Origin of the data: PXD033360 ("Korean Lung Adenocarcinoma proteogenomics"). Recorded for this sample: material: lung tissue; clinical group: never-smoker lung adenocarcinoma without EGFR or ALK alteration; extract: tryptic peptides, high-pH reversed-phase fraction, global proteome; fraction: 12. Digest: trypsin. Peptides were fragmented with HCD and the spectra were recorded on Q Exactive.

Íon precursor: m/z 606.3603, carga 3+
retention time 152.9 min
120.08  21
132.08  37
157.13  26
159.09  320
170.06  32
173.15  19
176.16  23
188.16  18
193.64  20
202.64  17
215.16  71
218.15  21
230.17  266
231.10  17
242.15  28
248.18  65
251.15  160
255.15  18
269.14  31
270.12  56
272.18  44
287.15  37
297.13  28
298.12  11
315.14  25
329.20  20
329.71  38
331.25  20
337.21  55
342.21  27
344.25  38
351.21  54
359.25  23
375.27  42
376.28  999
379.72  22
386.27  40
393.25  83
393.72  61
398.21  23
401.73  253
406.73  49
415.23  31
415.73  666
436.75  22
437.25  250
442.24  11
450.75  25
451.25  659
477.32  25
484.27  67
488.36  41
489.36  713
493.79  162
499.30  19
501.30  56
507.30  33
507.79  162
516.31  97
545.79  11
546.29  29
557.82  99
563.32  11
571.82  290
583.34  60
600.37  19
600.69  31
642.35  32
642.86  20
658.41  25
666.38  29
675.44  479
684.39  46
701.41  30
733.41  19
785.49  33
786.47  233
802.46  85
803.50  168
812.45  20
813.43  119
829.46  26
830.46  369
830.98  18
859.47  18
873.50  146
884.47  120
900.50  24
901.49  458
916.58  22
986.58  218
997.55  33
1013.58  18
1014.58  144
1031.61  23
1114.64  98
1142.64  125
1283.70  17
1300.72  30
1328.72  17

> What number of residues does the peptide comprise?
11 residues long.

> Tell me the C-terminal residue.
Lysine, written K.

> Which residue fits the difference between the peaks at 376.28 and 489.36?
They sit 113.08 apart, and that matches leucine or isoleucine (L/I) (residue mass 113.08).

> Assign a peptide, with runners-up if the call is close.
1. (tmt)-RDVTEAIQWIK(tmt), probability 99%

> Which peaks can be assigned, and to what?
y1 (376.28) | y2 (489.36) | y3 (675.44) | y4 (803.50) | y5 (916.58) | b1 (386.27) | b1^2+ (193.64) | b2 (501.30) | b2^2+ (251.15) | b3 (600.37) | b4 (701.41) | b4^2+ (351.21) | b5 (830.46) | b5^2+ (415.73) | b6 (901.49) | b6^2+ (451.25) | b7 (1014.58) | b7^2+ (507.79) | b8 (1142.64) | b8^2+ (571.82) | b9 (1328.72) | y1-17 (359.25) | y3-17 (658.41) | y3-17^2+ (329.71) | y4-17 (786.47) | b2-17 (484.27) | b2-18^2+ (242.15) | b3-17 (583.34) | b4-17 (684.39) | b4-18^2+ (342.21) | b5-18 (812.45) | b5-17 (813.43) | b5-18^2+ (406.73) | b6-17 (884.47) | b6-18^2+ (442.24) | b7-17 (997.55) | a5 (802.46) | a6 (873.50) | a7 (986.58) | a8 (1114.64) | a9 (1300.72) | p-17^3+ (600.69) | int. TE (231.10) | int. QW-28 (287.15) | int. QW (315.14) | imm W (159.09) | cleaved tag (230.17)

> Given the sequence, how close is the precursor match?
Against the calculated m/z of 606.3610, the error is -1.2 ppm.

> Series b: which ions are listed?
b1, b2, b3, b4, b5, b6, b7, b8 and b9.

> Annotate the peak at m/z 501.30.
Assignment for m/z 501.30: b2, i.e. the first 2 residues (RD), charge 1+.